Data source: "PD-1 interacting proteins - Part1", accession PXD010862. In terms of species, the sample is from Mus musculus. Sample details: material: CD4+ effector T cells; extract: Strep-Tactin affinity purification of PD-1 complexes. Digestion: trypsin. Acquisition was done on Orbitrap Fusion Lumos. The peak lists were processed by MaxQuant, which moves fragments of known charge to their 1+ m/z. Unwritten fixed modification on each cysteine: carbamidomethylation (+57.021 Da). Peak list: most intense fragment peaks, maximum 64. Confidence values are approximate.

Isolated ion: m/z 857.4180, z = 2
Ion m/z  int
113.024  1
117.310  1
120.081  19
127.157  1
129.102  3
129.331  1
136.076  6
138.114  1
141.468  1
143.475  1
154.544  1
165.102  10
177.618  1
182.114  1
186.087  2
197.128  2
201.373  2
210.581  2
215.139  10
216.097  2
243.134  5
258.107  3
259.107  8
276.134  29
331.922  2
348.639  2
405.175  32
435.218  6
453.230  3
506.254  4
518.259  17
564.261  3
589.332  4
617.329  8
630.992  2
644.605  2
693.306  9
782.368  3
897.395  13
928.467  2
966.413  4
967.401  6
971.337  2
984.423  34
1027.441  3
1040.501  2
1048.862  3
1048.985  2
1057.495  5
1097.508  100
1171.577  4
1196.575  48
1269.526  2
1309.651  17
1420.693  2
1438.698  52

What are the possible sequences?
FQELVLQYEESGGSK
Confidence in the match: near certain

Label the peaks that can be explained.
mz,ion
1097.508,y10+
1438.698,y13+
1196.575,y11+
984.423,y9+
405.175,b3+
276.134,b2+
120.081,imm(F)
518.259,b4+
1309.651,y12+
215.139,internal-EL-CO
693.306,y7+
259.107,b2-NH3+
617.329,b5+
967.401,y9-NH3+
435.218,y5+
136.076,imm(Y)
243.134,internal-EL
966.413,y9-H2O+
589.332,a5+
564.261,y6+
129.102,y1-H2O+
258.107,internal-QE
1420.693,y13-H2O+

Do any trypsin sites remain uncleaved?
No.

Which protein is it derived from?
S-adenosyl-L-methionine-dependent tRNA 4-demethylwyosine synthase TYW1 (Tyw1, Q8BJM7), residues 664 to 678.

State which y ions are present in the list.
y5, y6, y7, y9, y10, y11, y12 and y13.